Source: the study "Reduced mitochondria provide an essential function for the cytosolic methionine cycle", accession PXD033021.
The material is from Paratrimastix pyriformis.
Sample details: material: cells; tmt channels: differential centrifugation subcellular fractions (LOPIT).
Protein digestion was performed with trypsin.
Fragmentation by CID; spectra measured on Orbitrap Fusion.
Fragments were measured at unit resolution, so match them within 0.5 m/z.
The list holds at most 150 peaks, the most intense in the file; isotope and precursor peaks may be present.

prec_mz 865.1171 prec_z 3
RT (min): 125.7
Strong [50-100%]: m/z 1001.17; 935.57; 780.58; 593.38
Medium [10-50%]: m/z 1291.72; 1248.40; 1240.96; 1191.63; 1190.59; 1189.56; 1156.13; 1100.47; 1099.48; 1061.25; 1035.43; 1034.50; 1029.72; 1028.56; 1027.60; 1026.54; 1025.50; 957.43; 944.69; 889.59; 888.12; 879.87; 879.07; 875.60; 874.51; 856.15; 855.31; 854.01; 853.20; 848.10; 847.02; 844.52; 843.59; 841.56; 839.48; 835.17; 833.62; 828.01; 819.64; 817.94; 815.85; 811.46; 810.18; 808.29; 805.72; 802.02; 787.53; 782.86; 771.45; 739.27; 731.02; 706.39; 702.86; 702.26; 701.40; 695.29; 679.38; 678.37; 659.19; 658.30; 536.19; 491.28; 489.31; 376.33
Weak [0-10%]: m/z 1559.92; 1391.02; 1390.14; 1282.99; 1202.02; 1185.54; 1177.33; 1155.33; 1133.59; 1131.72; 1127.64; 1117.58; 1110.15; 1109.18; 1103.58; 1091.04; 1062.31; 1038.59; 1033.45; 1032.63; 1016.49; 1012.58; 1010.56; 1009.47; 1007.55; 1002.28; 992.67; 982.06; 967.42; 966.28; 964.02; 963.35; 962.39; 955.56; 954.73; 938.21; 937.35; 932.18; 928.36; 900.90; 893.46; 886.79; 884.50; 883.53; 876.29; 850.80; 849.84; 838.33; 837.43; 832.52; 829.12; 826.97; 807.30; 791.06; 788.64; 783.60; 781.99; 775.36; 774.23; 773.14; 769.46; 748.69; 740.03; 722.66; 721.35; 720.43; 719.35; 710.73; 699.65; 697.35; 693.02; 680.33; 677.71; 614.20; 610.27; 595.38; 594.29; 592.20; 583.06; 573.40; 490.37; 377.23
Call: (+229.16)-IVMEGGDADTNGAVAGSLLGC(+57.02)K(+229.16), probability 0.99
Mods: a TMT 6/10/11-plex tag on the N-terminus, carbamidomethylation on C21 and a TMT 6/10/11-plex tag on K22 | Formula: C103[13C]8H187N27[15N]2O37S2 | Calculated monoisotopic mass: 2592.3293 Da | Precursor error: +0.1 ppm | Share of listed intensity explained: 33% | Bond coverage: 12 of 21 | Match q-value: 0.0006 | Protein: Histone deacetylase 6 (PAPYR_8410, A0ABQ8UAP2) | Taxon: Paratrimastix pyriformis | Residues the ladder does not order: I1-M3, E4-D9, T10-G12
Identified fragments: 376.33: y1+ | 536.19: y2+ | 573.40: b3+ | 593.38: y3+ | 594.29: y3+ 13C | 695.29: b12++ | 706.39: y4+ | 731.02: b13++ | 739.27: y13++ | 780.58: b14++ | 815.85: b15++ | 819.64: y5+ | 844.52: b16++ | 888.12: b17++ | 889.59: y16++ or y6-NH3+ | 935.57: b18-H2O++ | 944.69: b18++ | 1001.17: b19++ | 1029.72: b20++ | 1034.50: y8+ | 1099.48: b9-H2O+ | 1117.58: b9+ | 1133.59: y9+ | 1559.92: b14+